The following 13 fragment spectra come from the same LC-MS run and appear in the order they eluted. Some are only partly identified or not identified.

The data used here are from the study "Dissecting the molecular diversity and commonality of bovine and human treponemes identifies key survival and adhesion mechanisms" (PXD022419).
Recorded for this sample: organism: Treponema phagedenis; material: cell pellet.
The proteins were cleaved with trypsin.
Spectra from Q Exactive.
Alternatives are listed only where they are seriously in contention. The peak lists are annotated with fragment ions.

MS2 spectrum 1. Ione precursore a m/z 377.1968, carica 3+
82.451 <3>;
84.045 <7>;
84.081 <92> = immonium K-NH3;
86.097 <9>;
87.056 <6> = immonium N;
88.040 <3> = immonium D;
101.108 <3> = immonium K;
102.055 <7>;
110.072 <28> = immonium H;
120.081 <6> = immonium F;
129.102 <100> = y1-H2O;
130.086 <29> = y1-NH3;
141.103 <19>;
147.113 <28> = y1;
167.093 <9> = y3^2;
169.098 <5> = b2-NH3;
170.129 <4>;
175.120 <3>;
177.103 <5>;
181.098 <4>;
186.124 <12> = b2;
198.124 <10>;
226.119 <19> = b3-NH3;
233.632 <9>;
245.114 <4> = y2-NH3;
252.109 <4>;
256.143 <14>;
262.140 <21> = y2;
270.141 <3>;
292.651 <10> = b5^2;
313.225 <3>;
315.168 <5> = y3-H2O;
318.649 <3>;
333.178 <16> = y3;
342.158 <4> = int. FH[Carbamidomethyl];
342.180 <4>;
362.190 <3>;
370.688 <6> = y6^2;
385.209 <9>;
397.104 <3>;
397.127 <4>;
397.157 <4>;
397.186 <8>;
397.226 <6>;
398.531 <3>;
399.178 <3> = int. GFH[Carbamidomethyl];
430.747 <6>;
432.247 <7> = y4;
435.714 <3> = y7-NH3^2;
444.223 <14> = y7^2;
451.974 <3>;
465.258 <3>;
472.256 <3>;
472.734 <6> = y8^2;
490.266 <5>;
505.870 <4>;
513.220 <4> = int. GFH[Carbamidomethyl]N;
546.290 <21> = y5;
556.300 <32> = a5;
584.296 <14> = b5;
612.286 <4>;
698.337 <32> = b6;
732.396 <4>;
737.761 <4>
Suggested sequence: GKGFH[Carbamidomethyl]NVADK
Match confidence: 70%
Alternatives: none of these - 30%
Neutral mass: 1128.569 Da

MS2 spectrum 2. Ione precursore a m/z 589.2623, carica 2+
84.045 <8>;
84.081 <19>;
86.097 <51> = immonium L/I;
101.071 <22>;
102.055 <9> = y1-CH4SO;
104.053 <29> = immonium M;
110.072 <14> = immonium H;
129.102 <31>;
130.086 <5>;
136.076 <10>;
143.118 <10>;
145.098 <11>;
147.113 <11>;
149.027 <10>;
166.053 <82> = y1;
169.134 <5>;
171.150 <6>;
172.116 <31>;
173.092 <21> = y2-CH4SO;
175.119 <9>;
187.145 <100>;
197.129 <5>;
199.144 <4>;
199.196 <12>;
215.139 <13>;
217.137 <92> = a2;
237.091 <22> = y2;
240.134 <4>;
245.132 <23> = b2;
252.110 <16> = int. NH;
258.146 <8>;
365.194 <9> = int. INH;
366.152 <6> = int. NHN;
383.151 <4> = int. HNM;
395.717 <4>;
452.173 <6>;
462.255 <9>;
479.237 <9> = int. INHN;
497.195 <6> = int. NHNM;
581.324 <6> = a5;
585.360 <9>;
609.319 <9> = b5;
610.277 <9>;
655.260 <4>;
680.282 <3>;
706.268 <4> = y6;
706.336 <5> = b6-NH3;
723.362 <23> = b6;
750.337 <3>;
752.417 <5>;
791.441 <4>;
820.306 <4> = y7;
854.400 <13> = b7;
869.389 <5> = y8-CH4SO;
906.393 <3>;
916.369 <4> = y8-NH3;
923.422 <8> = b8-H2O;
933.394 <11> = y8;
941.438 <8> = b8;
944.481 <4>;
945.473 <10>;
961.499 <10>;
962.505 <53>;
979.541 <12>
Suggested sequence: MIINHNMSAM[Oxidation]
Match confidence: 99%
Formula: C47H80N14O15S3 | Error: +0.9 ppm | Bonds covered: 8 of 9 | Neutral mass: 1176.510 Da

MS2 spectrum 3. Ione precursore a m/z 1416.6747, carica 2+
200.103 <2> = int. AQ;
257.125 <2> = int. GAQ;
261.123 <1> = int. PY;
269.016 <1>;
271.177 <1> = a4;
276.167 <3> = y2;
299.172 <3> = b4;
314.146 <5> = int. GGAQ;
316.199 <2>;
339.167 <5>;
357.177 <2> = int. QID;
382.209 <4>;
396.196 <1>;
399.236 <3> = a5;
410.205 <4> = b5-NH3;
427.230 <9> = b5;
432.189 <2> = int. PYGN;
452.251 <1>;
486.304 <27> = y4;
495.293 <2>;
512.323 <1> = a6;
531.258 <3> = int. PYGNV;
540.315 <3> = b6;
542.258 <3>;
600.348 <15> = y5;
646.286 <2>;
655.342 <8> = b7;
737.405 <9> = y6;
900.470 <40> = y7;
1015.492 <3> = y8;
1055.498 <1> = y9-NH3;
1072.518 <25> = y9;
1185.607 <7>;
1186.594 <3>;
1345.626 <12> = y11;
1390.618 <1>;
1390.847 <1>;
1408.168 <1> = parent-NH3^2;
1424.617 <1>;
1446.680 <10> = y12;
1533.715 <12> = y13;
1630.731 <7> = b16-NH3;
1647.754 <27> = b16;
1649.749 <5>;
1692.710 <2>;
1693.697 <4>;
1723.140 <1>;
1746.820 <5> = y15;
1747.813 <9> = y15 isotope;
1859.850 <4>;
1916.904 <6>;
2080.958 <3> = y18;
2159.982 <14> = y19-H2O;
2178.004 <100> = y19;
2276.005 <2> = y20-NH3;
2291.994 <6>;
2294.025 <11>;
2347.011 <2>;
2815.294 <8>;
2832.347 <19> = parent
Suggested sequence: IGGAQIDPYGNVNSTC[Carbamidomethyl]IGDYHNPITR
Match confidence: 99%
Formula: C121H186N36O41S | Error: +1.8 ppm | Bonds covered: 17 of 25 | Protein: CoA-transferase subunit beta (gctB, A0A0B7GUQ3) | Neutral mass: 2831.335 Da

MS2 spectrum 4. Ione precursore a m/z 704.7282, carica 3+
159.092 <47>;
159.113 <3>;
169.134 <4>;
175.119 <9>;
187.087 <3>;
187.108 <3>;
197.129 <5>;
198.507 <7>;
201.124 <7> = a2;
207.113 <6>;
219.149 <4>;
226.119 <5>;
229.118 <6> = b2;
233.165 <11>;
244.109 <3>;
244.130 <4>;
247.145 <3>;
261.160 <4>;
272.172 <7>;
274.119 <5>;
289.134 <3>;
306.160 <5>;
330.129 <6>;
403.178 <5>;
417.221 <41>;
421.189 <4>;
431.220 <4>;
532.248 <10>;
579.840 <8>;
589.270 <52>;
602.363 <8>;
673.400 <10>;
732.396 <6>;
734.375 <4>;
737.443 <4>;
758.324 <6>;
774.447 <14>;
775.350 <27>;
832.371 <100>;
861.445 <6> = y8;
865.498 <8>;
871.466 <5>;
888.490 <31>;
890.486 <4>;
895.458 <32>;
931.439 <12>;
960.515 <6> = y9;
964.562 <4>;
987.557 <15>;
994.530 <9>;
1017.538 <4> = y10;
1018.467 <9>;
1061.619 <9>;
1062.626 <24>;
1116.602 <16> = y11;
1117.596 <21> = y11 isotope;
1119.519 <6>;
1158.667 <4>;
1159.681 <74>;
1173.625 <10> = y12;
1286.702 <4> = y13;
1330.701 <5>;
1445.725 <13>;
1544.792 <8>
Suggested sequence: VETGVLQVIGVGVGESN[Deamidated]GLRK
Match confidence: 50%
Alternatives: none of these - 50%
Neutral mass: 2111.163 Da

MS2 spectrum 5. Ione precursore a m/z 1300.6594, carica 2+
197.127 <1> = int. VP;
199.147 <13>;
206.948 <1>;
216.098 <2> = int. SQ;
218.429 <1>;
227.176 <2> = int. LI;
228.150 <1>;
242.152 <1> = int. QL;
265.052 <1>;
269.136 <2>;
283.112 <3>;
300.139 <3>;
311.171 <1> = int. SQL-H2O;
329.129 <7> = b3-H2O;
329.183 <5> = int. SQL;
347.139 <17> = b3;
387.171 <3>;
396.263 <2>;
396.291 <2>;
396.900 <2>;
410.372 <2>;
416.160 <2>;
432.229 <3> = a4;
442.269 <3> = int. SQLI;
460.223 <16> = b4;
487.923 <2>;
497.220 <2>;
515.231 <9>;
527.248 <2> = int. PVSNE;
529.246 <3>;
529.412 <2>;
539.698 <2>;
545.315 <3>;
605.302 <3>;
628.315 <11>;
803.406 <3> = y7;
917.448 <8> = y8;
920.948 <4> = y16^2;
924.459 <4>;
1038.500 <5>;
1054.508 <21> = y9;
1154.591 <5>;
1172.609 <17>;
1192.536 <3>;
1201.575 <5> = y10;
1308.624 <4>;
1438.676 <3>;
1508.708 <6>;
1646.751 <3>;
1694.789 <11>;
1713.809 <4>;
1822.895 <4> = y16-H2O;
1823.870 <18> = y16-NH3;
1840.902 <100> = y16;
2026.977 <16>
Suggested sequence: MSQLISVPVSNELFHNGNVEAWK isolated at M+1
Match confidence: 90%
Formula: C116H179N31O35S | Bonds covered: 7 of 22 | Protein: Uncharacterized protein (FUT82_10540, A0A0B7GX27) | Neutral mass: 2599.304 Da (M+1 peak)

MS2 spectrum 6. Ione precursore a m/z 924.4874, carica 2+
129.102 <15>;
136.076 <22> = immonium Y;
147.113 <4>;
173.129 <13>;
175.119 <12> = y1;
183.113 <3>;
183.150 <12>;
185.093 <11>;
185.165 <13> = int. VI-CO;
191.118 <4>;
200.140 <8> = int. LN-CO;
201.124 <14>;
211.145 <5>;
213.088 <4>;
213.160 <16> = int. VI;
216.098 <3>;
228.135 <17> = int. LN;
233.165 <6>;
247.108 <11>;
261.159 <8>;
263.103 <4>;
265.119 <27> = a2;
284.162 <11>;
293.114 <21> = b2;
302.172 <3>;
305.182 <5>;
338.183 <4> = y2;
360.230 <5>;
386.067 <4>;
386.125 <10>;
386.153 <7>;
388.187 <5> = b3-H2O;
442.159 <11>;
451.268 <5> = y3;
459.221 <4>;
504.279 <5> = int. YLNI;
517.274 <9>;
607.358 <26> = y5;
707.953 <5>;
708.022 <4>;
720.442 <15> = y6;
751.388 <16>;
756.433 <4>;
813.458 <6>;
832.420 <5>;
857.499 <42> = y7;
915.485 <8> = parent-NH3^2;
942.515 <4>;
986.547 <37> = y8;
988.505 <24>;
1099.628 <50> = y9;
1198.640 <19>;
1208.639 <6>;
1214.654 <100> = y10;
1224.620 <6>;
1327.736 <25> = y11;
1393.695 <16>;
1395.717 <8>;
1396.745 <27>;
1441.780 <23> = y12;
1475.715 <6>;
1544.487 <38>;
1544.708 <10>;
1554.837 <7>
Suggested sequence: EYLNIDLEHLGVIYR isolated at M+1
Match confidence: 98%
Formula: C85H131N21O25 | Bonds covered: 12 of 14 | Protein: MinD/ParA family protein (FUT82_06140, A0A0B7GVC9) | Neutral mass: 1846.960 Da (M+1 peak)

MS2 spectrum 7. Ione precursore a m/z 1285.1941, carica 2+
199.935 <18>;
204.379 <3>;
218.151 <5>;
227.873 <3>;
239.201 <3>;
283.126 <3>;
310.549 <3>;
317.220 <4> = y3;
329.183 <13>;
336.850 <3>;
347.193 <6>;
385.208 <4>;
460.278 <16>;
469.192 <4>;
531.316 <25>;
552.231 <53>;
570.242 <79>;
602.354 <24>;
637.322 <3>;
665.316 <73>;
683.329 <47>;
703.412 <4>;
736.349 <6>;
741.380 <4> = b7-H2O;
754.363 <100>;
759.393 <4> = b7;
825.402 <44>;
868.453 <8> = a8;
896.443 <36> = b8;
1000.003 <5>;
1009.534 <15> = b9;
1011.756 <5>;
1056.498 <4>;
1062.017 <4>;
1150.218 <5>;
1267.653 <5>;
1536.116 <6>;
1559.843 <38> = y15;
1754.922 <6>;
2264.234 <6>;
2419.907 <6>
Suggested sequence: IETSQTVHIPFSDINTGLLNAIGK isolated at M+1
Match confidence: 60%
Alternatives: none of these - 40%
Neutral mass: 2568.374 Da (M+1 peak)

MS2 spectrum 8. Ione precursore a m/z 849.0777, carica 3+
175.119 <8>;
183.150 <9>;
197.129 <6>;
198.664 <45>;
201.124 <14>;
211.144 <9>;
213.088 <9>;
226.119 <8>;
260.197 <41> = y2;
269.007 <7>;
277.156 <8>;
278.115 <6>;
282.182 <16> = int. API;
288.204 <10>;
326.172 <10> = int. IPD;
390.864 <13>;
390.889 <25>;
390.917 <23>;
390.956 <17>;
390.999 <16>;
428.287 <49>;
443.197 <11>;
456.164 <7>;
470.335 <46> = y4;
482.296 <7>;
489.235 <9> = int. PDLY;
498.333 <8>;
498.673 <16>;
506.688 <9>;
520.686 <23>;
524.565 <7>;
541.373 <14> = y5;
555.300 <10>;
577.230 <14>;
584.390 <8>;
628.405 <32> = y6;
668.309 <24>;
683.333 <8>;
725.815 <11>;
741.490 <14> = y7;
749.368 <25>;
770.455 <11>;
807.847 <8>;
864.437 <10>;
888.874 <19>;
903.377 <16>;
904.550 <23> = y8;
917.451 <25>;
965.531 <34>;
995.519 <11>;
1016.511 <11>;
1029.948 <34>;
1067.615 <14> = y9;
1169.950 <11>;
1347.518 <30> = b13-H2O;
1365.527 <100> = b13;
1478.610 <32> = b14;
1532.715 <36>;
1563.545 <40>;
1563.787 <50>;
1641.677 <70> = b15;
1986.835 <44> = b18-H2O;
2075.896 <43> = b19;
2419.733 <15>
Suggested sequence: AGGNEQSQETIPDLYYISAPILK and a calcium ion in place of two protons (+37.947 Da), position not fixed by the fragments
Match confidence: 40%
Alternatives: none of these - 60%
Neutral mass: 2544.211 Da

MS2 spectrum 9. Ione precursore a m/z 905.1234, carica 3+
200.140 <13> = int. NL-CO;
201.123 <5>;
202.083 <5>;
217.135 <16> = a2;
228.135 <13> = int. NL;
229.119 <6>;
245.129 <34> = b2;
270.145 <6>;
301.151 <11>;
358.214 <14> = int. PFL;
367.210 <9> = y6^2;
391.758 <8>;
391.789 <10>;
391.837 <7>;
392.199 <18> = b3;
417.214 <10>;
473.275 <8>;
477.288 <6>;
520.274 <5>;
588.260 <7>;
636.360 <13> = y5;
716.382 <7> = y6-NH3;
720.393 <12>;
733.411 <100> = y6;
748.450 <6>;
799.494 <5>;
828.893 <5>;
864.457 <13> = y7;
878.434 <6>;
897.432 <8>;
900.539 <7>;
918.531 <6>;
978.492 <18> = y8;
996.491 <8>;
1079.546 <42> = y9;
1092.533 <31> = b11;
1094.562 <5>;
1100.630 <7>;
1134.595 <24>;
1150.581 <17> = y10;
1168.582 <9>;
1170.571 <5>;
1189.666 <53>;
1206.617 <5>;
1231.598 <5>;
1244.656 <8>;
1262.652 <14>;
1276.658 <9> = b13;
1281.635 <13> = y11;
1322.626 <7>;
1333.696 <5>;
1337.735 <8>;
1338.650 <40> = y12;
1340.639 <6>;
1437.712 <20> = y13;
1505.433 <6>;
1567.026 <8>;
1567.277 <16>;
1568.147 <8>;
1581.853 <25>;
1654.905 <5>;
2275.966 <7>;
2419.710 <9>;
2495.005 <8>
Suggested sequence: FPFLLAN[Deamidated]GSSGIAVGMATNMPPHNLR
Match confidence: 90%
Formula: C121H189N33O34S2 | Error: -1.2 ppm | Bonds covered: 12 of 25 | Neutral mass: 2712.348 Da

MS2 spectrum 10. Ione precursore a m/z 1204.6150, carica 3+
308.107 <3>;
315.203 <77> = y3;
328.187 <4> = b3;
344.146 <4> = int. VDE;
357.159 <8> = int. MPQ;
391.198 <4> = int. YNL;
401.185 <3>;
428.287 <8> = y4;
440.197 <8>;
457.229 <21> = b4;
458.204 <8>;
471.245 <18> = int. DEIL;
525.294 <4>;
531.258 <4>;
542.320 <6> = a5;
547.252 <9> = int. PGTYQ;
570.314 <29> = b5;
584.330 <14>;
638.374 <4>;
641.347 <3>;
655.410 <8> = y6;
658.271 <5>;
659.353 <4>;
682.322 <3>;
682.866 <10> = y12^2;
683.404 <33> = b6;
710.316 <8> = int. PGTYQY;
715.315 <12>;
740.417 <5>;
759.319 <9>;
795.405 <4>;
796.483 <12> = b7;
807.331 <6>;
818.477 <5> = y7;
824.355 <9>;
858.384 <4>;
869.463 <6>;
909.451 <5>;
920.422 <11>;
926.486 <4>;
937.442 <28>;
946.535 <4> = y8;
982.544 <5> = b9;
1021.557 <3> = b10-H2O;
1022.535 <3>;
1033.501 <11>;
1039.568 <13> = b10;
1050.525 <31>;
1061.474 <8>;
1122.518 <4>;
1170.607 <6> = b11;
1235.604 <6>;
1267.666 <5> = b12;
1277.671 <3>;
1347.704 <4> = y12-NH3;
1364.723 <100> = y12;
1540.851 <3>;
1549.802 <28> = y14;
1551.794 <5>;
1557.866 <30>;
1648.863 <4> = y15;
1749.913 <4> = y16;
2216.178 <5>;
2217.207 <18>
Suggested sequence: IVDEILLGEGMPQM[Oxidation]TSMTVGQPGTYQYNLIPAK isolated at M+1
Match confidence: 45%
Alternatives: IVDEILLGEGMPQMTSM[Oxidation]TVGQPGTYQYNLIPAK isolated at M+1 - 40%
Neutral mass: 3610.823 Da (M+1 peak)

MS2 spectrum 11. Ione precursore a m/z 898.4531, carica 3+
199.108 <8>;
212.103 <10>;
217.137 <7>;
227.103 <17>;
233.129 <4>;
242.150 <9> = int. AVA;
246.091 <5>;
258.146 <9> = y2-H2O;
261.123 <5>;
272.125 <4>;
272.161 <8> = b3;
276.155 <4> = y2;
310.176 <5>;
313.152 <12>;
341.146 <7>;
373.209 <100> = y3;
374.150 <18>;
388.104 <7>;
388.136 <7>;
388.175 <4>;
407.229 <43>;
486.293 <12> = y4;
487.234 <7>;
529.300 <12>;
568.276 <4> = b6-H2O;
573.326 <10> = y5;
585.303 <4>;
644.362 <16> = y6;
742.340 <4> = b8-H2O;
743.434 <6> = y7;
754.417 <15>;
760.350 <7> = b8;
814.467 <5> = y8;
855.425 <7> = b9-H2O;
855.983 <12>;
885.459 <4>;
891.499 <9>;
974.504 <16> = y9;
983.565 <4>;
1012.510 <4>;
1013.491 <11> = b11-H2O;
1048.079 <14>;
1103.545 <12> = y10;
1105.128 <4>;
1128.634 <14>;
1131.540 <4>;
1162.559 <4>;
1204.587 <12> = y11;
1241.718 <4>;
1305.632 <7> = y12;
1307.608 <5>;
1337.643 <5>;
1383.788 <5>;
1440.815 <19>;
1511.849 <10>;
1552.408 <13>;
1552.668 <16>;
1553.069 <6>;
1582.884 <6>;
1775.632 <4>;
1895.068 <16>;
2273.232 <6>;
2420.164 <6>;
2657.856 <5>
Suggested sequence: SALQN[Deamidated]ASSIASLMLTTEC[Carbamidomethyl]AVASIPEK
Match confidence: 80%
Alternatives: SALQ[Deamidated]NASSIASLMLTTEC[Carbamidomethyl]AVASIPEK - 10%
Protein: Chaperonin GroEL (groL, A0A0B7GQ81) | Neutral mass: 2692.337 Da

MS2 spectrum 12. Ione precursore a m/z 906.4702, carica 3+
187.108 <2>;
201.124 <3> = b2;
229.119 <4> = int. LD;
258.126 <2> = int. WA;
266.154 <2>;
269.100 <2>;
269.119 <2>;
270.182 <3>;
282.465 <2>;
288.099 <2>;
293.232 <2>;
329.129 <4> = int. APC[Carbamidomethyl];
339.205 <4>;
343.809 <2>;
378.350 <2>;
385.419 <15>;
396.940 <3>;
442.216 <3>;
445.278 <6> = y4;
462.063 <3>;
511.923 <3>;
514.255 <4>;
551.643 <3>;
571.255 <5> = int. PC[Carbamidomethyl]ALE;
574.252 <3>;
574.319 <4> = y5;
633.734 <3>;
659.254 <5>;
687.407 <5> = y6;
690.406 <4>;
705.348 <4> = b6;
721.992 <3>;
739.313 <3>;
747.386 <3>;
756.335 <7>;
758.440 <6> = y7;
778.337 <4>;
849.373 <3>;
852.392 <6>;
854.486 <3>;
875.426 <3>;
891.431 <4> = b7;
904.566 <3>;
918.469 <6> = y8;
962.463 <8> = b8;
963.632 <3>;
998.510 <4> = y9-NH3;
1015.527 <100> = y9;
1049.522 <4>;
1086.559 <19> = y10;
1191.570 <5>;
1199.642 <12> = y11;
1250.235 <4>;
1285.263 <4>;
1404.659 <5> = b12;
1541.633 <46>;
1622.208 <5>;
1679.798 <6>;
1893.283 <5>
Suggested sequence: LSLDEFWALDVDIIAPC[Carbamidomethyl]ALENAIK isolated at M+1
Match confidence: 99%
Formula: C124H194N28O38S | Bonds covered: 13 of 23 | Protein: Glutamate dehydrogenase (gluD, A0A0B7GUB4) | Neutral mass: 2716.389 Da (M+1 peak)

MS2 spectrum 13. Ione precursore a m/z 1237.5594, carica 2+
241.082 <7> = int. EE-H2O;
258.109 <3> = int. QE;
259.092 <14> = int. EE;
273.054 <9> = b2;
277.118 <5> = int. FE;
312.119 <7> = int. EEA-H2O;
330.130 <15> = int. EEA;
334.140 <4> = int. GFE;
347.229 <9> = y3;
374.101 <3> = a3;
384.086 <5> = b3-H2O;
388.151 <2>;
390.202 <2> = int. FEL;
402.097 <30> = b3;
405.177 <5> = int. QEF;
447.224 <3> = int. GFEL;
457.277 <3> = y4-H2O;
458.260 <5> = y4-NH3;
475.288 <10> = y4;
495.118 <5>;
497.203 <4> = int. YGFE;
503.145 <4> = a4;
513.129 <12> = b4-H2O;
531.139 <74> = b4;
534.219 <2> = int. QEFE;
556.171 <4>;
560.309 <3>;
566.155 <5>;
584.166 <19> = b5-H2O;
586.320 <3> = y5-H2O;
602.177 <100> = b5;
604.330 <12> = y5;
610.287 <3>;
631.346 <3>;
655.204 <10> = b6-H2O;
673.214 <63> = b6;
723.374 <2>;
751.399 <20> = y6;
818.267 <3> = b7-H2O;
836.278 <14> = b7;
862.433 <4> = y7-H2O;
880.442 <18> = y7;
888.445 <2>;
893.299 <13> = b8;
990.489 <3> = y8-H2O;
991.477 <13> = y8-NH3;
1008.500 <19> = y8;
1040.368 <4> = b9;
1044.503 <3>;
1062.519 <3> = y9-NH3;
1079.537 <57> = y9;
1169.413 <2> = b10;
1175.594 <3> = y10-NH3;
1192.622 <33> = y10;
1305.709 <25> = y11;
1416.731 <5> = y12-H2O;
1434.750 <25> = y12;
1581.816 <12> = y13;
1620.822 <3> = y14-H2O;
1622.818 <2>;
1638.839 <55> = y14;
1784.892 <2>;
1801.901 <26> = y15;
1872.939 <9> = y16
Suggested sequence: C[Pyro-carbamidomethyl]EEEAAYGFELLAQEFEQSIK
Match confidence: 75%
Alternatives: none of these - 25%
Neutral mass: 2473.104 Da